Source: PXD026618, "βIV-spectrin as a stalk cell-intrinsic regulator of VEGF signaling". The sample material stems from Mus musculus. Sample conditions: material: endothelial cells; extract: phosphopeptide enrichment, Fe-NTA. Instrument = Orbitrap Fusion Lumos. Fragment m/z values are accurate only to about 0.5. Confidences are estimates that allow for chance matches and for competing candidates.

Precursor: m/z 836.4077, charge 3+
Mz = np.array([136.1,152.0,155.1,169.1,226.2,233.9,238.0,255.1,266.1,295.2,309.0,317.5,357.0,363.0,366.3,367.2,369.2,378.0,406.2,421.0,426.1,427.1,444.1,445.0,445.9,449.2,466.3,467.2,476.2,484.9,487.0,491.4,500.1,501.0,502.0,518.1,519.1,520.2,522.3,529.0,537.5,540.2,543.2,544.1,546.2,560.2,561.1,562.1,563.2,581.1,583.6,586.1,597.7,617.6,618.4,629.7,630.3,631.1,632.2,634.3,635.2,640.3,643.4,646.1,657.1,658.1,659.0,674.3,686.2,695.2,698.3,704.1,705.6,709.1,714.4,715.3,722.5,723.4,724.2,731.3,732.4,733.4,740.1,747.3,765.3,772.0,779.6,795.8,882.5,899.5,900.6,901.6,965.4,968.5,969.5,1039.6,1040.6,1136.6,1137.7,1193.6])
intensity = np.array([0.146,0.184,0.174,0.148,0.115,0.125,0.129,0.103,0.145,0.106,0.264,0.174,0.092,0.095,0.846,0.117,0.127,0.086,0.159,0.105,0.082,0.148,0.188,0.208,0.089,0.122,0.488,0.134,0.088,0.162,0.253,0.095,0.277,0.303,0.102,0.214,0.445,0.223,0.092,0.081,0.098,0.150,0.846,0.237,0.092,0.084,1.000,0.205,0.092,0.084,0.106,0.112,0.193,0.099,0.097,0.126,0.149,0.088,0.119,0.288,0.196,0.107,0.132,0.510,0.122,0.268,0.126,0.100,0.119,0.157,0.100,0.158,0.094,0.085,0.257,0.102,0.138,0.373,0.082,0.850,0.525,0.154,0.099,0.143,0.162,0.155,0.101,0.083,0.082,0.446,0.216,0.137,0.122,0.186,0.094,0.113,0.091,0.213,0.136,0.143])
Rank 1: ISPSGPGGSGPAPGPGPAS[+79.9663]PAPPAPPPR
Chance of being right: 0.99
Alternatives: none
Calculated mass: 2506.2006 Da
Error: +0.3 ppm
Intensity explained: 32%
Protein: SH3 and multiple ankyrin repeat domains protein 3 (Shank3, Q4ACU6)
Protein positions: 433-460
Taxon: Mus musculus
Precursor neutral mass: 2506.201 Da
Order taken from the database: I1-A12, P15-S19, P20-A21, P23-A24, P26-R28
Annotated peaks: {"y3": 369.2, "y4": 466.3, "y6": 634.3, "y7": 731.3, "y7++": 366.3, "y9": 899.5, "y15++": 723.4, "y16++": 772.0, "b12": 965.4, "b14++": 560.2, "y10-H3PO4": 968.5, "y11-H3PO4": 1039.6, "y12-H3PO4": 1136.6, "y13-H3PO4": 1193.6, "y14-H3PO4++ or y13++": 646.1, "y4 13C": 467.2, "y7 13C": 732.4, "y9 13C": 900.6, "y10-H3PO4 13C": 969.5, "y11-H3PO4 13C": 1040.6}